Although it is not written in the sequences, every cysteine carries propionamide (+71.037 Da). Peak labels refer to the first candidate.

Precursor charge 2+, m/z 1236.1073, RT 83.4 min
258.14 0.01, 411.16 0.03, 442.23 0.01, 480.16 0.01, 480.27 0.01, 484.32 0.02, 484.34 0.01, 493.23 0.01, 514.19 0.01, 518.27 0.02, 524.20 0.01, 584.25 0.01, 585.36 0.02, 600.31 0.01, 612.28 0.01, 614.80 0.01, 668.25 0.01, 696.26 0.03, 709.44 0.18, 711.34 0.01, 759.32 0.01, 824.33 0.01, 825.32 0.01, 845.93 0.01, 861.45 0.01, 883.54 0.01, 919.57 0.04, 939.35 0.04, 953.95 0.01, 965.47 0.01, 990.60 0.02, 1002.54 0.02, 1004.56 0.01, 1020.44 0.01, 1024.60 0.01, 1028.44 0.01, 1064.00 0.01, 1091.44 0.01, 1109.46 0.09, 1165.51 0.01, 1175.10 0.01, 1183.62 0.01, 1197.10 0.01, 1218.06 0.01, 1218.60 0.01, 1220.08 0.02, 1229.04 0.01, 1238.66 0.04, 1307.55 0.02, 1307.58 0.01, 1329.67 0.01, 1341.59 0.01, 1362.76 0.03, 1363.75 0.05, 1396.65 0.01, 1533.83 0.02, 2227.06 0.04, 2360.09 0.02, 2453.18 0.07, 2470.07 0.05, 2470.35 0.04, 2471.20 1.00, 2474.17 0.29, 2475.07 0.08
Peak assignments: 484.32: y4 | 696.26: b6 | 709.44: y6 | 824.33: b8 | 919.57: y8 | 939.35: b9 | 990.60: y9 | 1091.44: b11-18 | 1109.46: b11 | 1307.55: b13 | 1362.76: y12 | 1363.75: y12 iso1 | 2471.20: prec
ID: CDSTAFGADGLPTCAPLPQPVLR
Chance of being right: 90%
Intensity explained: 57%
Bonds covered: 9 of 22
Taxon: Homo sapiens
Precursor neutral mass: 2470.200 Da

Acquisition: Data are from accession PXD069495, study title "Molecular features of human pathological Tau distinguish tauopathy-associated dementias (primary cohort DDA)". Origin (species): Homo sapiens. The sample: material: cerebral cortex; clinical group: chronic traumatic encephalopathy; extract: sarkosyl-insoluble fraction. Enzyme used for proteolysis: trypsin. The data come from timsTOF Pro.